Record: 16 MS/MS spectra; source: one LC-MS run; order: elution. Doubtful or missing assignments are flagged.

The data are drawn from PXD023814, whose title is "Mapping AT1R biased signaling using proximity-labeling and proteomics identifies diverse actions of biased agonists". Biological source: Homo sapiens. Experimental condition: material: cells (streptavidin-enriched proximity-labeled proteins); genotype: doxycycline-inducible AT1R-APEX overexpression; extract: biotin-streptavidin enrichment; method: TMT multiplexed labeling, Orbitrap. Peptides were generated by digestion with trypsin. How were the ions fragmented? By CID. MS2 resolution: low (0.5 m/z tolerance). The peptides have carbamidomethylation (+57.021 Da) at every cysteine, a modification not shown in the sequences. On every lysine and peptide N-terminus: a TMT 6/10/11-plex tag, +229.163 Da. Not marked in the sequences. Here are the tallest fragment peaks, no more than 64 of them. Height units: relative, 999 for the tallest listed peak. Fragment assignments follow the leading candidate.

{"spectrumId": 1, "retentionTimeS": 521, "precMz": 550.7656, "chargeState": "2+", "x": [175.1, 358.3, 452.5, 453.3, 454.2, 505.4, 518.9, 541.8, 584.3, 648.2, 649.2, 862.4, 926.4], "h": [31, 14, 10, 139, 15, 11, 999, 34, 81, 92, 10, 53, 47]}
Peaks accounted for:
175.1 → y1 +R
453.3 → y3 +YD
648.2 → b4
926.4 → b6 +YD
505.4 → a3
541.8 → p-H2O^2
454.2 → y3 iso1
649.2 → b4 iso1
Sequences that fit:
#1 M[Oxidation]VGDYDR, highly likely
Molecular formula: C43[13C]4H74N11[15N]O16S
Error: -0.4 ppm
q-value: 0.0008
Order not fixed by the main ion series: M1-D4, Y5-D6

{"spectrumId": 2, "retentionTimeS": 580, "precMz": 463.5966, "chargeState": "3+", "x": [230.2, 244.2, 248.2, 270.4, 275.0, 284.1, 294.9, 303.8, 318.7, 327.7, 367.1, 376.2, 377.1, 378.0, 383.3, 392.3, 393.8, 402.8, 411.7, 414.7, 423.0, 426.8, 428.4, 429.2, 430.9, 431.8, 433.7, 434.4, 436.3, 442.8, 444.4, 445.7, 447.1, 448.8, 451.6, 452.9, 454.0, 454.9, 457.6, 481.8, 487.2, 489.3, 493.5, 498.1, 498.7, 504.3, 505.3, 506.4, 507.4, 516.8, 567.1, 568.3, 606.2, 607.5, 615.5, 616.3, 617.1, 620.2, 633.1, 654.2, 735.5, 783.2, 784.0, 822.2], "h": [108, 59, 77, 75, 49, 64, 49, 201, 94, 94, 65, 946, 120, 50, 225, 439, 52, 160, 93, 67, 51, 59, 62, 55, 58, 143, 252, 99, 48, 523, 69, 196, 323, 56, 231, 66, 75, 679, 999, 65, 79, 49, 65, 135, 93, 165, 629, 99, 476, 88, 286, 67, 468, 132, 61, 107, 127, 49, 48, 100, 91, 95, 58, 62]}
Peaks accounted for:
376.2 → y1 +K
505.3 → y2 +E
606.2 → y3 +T
303.8 → y3^2
735.5 → y4 +E
411.7 → y5^2 +S
367.1 → b1 +H
454.0 → b2 +S
567.1 → b3 +L
654.2 → b4 +S
327.7 → b4^2
783.2 → b5 +E
392.3 → b5^2
442.8 → b6^2 +T
507.4 → b7^2 +E
487.2 → y2-H2O
318.7 → b4-H2O^2
383.3 → b5-H2O^2
433.7 → b6-H2O^2
457.6 → p-H2O^3
377.1 → y1 iso1
506.4 → y2 iso1
568.3 → b3 iso1
784.0 → b5 iso1
Sequences that fit:
#1 HSLSETEK, almost certain
Molecular formula: C54[13C]8H103N13[15N]2O20
Error: -2.4 ppm
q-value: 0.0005
Order not fixed by the main ion series: none

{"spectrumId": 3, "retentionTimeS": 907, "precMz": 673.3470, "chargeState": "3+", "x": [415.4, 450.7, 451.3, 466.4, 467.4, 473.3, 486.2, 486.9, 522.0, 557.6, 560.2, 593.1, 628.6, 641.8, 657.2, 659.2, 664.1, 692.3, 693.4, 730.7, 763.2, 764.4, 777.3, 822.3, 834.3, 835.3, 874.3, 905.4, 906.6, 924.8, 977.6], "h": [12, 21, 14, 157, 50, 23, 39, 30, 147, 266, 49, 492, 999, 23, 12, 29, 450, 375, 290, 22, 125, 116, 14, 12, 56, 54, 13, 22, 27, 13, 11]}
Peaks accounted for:
466.4 → y4
692.3 → y6 +PE
763.2 → y7 +A
834.3 → y8 +A
905.4 → y9 +A
560.2 → y12^2 +AAA
522.0 → b10^2
557.6 → b11^2 +A
593.1 → b12^2 +A
628.6 → b13^2 +A
664.1 → b14^2 +A
467.4 → y4 iso1
Sequences that fit:
#1 GDNQAGGAAAAAAAPEPPPR, highly likely
Molecular formula: C82[13C]4H137N26[15N]O29
Error: +0.6 ppm
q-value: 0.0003
Order not fixed by the main ion series: G1-A8, P15-E16, P17-R20

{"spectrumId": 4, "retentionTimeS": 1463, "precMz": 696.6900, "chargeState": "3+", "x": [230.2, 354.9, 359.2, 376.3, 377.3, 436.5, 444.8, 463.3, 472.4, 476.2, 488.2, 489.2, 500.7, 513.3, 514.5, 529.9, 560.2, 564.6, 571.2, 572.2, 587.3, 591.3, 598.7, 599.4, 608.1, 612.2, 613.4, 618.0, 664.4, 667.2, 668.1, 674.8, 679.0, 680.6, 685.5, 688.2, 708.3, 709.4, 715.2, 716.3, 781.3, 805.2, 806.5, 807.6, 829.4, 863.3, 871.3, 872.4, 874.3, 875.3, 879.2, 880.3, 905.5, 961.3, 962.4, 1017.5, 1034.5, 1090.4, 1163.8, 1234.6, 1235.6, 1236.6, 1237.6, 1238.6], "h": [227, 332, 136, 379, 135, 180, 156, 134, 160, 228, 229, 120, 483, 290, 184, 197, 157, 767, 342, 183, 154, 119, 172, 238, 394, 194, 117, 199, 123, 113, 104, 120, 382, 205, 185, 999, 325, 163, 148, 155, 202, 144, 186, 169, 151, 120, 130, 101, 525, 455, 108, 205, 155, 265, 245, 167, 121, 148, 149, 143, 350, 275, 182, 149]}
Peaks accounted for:
476.2 → y4
591.3 → y5 +D
874.3 → y8 +PGE
961.3 → y9 +S
359.2 → b1 +E
571.2 → b3 +LV
708.3 → b4 +H
354.9 → b4^2
871.3 → b5 +Y
564.6 → b7^2 +QQ
608.1 → b8^2 +S
598.7 → b8-H2O^2
500.7 → b6^2 or y13-H2O^3
709.4 → b4 iso1
Sequences that fit:
#1 ELVHYQQSPGEDTSLR, highly likely
Molecular formula: C87[13C]4H143N24[15N]O31
Error: -0.2 ppm
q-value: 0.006
Order not fixed by the main ion series: L2-V3, P9-E11, T13-R16

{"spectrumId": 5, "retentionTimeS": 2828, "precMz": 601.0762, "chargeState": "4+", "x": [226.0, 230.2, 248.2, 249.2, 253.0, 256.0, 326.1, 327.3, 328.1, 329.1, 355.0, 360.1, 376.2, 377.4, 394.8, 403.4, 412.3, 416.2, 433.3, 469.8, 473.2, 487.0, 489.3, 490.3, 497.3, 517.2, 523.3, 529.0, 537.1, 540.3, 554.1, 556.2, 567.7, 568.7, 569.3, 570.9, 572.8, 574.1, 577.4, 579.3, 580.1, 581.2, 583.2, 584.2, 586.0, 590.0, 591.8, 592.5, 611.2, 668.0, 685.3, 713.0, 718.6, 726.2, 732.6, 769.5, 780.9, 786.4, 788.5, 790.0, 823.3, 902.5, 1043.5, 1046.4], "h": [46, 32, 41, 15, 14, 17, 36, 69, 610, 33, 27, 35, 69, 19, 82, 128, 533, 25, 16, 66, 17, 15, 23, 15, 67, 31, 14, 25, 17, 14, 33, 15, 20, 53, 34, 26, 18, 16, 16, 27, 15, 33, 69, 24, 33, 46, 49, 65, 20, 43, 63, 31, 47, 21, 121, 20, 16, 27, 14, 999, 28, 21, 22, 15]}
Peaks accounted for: no assignments
Sequences that fit: none found

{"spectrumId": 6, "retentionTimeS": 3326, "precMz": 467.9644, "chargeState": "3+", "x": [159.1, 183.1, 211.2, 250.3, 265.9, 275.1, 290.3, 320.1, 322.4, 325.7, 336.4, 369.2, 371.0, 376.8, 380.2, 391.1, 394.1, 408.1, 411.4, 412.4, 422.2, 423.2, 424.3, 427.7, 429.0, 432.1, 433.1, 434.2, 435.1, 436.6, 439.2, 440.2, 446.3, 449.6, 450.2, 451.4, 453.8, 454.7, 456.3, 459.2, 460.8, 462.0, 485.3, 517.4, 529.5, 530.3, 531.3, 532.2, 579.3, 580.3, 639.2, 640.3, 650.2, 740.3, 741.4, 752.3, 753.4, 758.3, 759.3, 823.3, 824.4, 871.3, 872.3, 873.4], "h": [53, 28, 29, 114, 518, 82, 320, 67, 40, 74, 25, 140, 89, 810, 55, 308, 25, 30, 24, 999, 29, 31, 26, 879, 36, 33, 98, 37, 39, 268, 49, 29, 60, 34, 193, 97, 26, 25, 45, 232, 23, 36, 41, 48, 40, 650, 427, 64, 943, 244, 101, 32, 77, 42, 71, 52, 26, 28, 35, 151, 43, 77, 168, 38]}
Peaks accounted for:
369.2 → y3 +PPR
579.3 → y5 +PL
290.3 → y5^2
650.2 → y6 +A
325.7 → y6^2
530.3 → y10^2
639.2 → b4
752.3 → b5 +L
376.8 → b5^2
823.3 → b6 +A
412.4 → b6^2
422.2 → b2-H2O
580.3 → y5 iso1
640.3 → b4 iso1
753.4 → b5 iso1
824.4 → b6 iso1
Sequences that fit:
#1 LPQALAPLPPR, almost certain
Molecular formula: C63[13C]4H113N16[15N]O15
Error: +0.5 ppm
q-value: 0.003
Order not fixed by the main ion series: P2-A4, P7-L8, P9-R11

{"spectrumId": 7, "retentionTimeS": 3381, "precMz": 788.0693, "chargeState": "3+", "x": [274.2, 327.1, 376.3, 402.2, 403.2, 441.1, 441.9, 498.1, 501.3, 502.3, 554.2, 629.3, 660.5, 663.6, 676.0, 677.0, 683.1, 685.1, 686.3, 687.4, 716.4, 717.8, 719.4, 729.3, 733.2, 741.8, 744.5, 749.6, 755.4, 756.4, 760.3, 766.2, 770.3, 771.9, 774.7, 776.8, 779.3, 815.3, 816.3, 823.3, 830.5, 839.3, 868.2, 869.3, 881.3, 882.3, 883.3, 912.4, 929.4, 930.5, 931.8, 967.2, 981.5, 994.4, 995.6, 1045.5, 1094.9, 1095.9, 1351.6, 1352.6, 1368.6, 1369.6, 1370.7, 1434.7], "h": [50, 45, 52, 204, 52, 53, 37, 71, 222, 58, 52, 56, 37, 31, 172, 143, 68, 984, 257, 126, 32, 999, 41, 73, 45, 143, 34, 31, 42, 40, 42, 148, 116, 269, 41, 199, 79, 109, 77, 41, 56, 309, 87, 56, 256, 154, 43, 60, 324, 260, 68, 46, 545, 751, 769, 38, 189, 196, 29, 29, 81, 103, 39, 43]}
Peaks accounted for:
274.2 → y2 +VR
402.2 → y3 +Q
501.3 → y4 +V
629.3 → y5 +Q
686.3 → y6 +G
815.3 → y7 +E
929.4 → y8 +N
1368.6 → y12
685.1 → y12^2
741.8 → y13^2 +L
823.3 → y14^2 +Y
881.3 → b5
994.4 → b6 +L
717.8 → b10^2
839.3 → b12^2 +NE
1094.9 → b17^2
912.4 → y8-NH3
1351.6 → y12-NH3
403.2 → y3 iso1
502.3 → y4 iso1
687.4 → y6 iso1
882.3 → b5 iso1
1352.6 → y12-NH3 iso1
Sequences that fit:
#1 MEEVYLPDNINEGQVQVR, almost certain
Molecular formula: C99[13C]4H165N26[15N]O34S
Error: +1.0 ppm
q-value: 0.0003
Order not fixed by the main ion series: M1-V4, P7-I10

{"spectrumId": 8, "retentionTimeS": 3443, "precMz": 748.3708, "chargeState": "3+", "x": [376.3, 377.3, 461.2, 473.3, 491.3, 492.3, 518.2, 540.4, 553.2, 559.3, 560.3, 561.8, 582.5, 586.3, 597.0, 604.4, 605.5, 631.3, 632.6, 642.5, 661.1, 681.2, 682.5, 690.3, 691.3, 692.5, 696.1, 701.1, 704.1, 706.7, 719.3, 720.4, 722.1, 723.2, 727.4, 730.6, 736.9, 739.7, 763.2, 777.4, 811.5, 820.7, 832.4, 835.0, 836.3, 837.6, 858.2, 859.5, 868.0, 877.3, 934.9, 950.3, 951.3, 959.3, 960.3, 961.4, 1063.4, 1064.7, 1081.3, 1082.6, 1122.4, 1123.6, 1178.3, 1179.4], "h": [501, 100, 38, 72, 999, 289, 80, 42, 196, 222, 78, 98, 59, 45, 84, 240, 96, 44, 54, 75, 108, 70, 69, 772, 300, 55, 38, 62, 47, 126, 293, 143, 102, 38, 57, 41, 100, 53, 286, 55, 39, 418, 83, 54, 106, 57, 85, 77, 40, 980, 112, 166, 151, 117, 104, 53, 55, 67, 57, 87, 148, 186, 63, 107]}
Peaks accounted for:
376.3 → y1 +K
491.3 → y2 +D
604.4 → y3 +L
719.3 → y4 +D
832.4 → y5 +I
777.4 → y11^2
950.3 → y14^2 +DVM
559.3 → b3 +DDV
690.3 → b4 +M
858.2 → b6 +PA
959.3 → b7 +T
1122.4 → b8 +Y
706.7 → b10^2 +CE
763.2 → b11^2 +I
820.7 → b12^2 +D
877.3 → b13^2 +L
934.9 → b14^2 +D
473.3 → y2-H2O
586.3 → y3-H2O
811.5 → b12-H2O^2
561.8 → b8^2 or y7^2
377.3 → y1 iso1
492.3 → y2 iso1
560.3 → b3 iso1
605.5 → y3 iso1
691.3 → b4 iso1
720.4 → y4 iso1
Sequences that fit:
#1 DDVMPATYCEIDLDK, almost certain
Molecular formula: C91[13C]8H157N19[15N]2O33S2
Error: +0.1 ppm
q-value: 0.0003
Order not fixed by the main ion series: D2-V3, P5-A6, C9-E10

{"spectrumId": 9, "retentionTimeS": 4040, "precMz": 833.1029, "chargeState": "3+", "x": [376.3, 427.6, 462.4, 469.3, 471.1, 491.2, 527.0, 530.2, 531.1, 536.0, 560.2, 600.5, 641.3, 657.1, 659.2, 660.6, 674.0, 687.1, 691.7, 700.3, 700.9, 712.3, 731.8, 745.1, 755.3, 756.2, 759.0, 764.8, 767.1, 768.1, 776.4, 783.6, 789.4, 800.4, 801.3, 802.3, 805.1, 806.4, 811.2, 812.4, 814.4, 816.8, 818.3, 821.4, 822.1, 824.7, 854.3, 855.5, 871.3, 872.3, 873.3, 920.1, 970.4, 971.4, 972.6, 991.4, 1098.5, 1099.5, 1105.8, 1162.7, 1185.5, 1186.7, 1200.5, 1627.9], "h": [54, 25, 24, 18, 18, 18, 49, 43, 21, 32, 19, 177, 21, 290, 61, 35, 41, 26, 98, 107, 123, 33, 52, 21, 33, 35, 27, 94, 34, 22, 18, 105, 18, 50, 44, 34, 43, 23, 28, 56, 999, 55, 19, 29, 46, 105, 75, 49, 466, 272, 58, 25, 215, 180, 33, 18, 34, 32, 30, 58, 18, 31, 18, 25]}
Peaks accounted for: no assignments
Sequences that fit: no confident match

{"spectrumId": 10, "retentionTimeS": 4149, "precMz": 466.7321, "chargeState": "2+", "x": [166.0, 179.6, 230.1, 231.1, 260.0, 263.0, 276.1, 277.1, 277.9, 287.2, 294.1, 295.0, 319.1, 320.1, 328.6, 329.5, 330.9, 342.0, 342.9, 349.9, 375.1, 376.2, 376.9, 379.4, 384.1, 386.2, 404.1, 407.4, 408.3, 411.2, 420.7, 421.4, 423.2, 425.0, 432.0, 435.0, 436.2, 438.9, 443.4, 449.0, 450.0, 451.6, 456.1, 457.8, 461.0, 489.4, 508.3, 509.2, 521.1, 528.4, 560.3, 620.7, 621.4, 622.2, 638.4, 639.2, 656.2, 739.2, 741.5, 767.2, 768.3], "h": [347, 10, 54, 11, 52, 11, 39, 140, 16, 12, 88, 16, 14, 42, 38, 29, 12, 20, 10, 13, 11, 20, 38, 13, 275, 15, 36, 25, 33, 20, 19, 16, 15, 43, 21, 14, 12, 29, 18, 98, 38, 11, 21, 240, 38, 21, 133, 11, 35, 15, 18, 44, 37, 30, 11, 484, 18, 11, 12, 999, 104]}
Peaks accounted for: no assignments
Sequences that fit: unknown

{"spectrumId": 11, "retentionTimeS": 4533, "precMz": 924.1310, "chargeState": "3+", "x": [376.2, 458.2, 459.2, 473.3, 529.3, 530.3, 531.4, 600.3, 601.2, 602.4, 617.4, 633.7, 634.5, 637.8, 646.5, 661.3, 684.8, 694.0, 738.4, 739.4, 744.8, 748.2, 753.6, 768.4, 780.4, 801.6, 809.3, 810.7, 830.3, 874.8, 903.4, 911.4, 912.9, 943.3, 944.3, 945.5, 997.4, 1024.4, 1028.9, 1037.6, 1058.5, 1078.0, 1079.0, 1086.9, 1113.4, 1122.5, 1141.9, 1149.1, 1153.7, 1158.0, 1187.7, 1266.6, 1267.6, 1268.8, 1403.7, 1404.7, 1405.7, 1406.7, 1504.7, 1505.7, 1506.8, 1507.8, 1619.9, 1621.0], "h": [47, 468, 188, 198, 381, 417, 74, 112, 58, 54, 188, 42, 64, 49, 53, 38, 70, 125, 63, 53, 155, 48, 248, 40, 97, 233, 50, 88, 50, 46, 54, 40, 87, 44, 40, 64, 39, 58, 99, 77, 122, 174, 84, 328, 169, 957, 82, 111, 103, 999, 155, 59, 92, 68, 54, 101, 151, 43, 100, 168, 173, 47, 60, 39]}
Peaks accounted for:
458.2 → y4
529.3 → y5 +A
600.3 → y6 +A
943.3 → y9 +DEV
1266.6 → y12 +PLL
633.7 → y12^2
661.3 → b4
748.2 → b5 +S
1403.7 → b11
1504.7 → b12 +T
801.6 → b13^2 +P
473.3 → a3
459.2 → y4 iso1
601.2 → y6 iso1
Sequences that fit:
#1 TGLCSPEDNSLTPLLDEVAAPEGR, highly likely
Molecular formula: C114[13C]4H193N30[15N]O43S
Error: +0.6 ppm
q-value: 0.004
Order not fixed by the main ion series: T1-C4, P6-L11, D16-V18, P21-R24

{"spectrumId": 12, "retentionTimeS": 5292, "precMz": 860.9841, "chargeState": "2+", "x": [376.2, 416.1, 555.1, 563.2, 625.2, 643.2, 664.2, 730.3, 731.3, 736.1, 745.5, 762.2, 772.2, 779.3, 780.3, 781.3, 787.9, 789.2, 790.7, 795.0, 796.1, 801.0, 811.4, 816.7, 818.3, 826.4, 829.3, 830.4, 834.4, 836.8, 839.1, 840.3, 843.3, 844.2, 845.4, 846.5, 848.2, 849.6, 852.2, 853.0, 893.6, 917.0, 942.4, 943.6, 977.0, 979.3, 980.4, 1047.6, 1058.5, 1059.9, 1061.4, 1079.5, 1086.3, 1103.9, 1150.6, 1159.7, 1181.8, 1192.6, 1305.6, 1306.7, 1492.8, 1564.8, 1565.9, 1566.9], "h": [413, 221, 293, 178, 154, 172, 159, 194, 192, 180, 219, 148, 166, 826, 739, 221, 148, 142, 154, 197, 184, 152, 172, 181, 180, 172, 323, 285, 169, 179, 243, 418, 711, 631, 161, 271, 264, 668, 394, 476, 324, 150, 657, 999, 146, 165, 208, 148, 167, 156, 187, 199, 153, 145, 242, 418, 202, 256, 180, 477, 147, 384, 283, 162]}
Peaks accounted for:
643.2 → y5
829.3 → y7 +SV
942.4 → y8 +L
1305.6 → y11 +FTD
416.1 → b1 +W
563.2 → b2 +F
664.2 → b3 +T
779.3 → b4 +D
979.3 → b6 +LS
625.2 → y5-H2O
811.4 → y7-H2O
852.2 → p-H2O^2
Sequences that fit:
#1 WFTDLSVLQLNR, highly likely
Molecular formula: C77[13C]4H126N19[15N]O21
Error: +1.5 ppm
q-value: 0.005
Order not fixed by the main ion series: L8-R12

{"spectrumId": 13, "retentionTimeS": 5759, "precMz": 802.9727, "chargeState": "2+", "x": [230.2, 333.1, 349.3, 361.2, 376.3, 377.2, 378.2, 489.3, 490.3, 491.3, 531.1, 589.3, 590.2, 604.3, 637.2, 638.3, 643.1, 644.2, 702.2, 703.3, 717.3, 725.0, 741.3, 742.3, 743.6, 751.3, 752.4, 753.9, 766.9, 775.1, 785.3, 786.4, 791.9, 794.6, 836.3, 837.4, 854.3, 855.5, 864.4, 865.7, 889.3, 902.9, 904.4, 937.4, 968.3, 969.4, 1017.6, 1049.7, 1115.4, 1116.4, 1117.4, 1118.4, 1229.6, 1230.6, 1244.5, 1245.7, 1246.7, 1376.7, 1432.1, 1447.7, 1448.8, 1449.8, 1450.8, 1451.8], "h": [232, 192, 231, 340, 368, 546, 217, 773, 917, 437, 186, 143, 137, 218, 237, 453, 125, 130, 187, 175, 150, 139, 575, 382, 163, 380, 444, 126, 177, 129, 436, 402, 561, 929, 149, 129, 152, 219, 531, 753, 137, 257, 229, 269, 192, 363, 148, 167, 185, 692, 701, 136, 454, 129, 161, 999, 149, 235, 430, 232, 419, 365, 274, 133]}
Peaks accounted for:
531.1 → y4
644.2 → y5 +L
741.3 → y6 +P
854.3 → y7 +L
968.3 → y8 +N
1115.4 → y9 +F
377.2 → b1 +F
490.3 → b2 +L
637.2 → b3 +F
751.3 → b4 +N
864.4 → b5 +L
349.3 → a1
Sequences that fit:
#1 FLFNLPLNIER, highly likely
Molecular formula: C74[13C]4H122N17[15N]O18
Error: +1.2 ppm
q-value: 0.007
Order not fixed by the main ion series: N8-R11

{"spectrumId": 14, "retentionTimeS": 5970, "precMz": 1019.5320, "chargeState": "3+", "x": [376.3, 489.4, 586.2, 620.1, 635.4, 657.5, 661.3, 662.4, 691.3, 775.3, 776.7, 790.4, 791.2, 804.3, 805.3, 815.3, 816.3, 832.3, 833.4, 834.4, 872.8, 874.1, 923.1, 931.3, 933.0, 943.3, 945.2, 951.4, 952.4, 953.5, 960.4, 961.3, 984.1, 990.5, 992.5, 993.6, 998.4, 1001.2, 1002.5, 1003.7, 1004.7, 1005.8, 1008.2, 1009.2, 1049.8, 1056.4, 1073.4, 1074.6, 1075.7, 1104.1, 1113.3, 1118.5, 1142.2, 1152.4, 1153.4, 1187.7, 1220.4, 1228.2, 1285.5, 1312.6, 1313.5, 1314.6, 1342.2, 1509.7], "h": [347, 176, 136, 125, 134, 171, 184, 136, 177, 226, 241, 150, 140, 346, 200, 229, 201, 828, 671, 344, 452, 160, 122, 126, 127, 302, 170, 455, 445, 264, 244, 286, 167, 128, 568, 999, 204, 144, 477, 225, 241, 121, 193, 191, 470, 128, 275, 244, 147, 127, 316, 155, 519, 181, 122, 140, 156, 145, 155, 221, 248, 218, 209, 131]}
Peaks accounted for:
376.3 → y1 +K
489.4 → y2 +L
661.3 → y4 +GD
775.3 → y5 +N
832.3 → y6 +G
960.4 → y7 +Q
1073.4 → y8 +L
872.8 → y14^2
620.1 → b3 +CMV
691.3 → b4 +A
804.3 → b5 +L
951.4 → b6 +F
1152.4 → b8 +SN
1312.6 → b9 +C
790.4 → b12^2 +PVA
992.5 → b15^2 +YQI
1113.3 → b17^2 +LQ
1104.1 → b17-H2O^2
805.3 → b5 iso1
1153.4 → b8 iso1
Sequences that fit:
#1 CMVALFSNCPVAYQILQGNGDLK, almost certain
Molecular formula: C129[13C]8H220N32[15N]2O38S3
Error: +1.4 ppm
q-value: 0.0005
Order not fixed by the main ion series: C1-V3, S7-N8, P10-A12, Y13-I15, G20-D21

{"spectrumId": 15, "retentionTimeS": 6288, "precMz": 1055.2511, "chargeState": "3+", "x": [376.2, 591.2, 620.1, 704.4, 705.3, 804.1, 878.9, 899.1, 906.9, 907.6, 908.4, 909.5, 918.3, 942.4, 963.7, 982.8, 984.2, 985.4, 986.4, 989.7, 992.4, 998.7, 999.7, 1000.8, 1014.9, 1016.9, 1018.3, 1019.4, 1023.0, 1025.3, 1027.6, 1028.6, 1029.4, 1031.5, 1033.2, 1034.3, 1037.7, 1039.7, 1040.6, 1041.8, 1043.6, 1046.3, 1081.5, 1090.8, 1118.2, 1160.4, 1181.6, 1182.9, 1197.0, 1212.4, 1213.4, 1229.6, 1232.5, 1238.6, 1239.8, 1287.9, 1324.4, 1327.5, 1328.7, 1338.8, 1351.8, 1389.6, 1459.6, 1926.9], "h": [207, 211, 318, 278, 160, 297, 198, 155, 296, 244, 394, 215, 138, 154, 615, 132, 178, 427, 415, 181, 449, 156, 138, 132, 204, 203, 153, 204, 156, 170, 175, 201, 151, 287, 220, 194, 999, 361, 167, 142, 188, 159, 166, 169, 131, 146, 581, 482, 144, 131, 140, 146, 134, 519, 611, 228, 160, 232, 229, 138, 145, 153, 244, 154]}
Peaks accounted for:
376.2 → y1 +K
704.4 → y5
985.4 → y8 +PAI
1181.6 → y10 +PV
1238.6 → y11 +G
620.1 → y11^2
1351.8 → y12 +I
908.4 → b6
1212.4 → b9 +SGC
1327.5 → b10 +D
878.9 → b14^2
906.9 → b15^2 +G
963.7 → b16^2 +I
992.4 → b17^2 +G
1031.5 → b18-H2O^2
705.3 → y5 iso1
909.5 → b6 iso1
1328.7 → b10 iso1
Sequences that fit:
#1 IVGYFVSGCDPSIMGIGPVPAISGALK, highly likely
Molecular formula: C139[13C]8H237N31[15N]2O39S2
Error: +2.8 ppm
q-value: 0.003
Order not fixed by the main ion series: I1-V6, S7-C9, P11-M14, P18-V19, P20-I22, S23-L26

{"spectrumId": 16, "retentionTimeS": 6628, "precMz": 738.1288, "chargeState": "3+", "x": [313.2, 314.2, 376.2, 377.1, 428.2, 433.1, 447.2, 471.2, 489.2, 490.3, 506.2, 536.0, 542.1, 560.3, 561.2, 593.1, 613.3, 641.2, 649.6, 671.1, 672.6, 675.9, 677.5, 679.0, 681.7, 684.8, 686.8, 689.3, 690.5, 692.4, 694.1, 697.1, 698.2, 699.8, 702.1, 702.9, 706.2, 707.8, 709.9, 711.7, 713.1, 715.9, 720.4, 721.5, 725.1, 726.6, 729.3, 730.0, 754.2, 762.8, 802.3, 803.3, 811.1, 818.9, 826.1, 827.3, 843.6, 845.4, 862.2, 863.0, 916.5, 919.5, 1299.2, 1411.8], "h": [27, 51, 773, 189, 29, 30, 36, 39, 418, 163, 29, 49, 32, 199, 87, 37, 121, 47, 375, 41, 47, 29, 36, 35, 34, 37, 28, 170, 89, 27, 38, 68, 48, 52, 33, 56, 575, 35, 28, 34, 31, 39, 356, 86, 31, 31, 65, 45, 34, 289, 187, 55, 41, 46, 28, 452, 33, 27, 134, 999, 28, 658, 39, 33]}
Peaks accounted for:
376.2 → y1 +K
489.2 → y2 +L
560.3 → y3 +A
689.3 → y4 +E
802.3 → y5 +L
649.6 → b10^2
706.2 → b11^2 +I
762.8 → b12^2 +L
827.3 → b13^2 +E
863.0 → b14^2 +A
919.5 → b15^2 +L
613.3 → a4
377.1 → y1 iso1
490.3 → y2 iso1
561.2 → y3 iso1
803.3 → y5 iso1
Sequences that fit:
#1 VQALTTNLNLILEALK, highly likely
Molecular formula: C95[13C]8H180N22[15N]2O28
Error: +1.7 ppm
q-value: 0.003
Order not fixed by the main ion series: V1-L10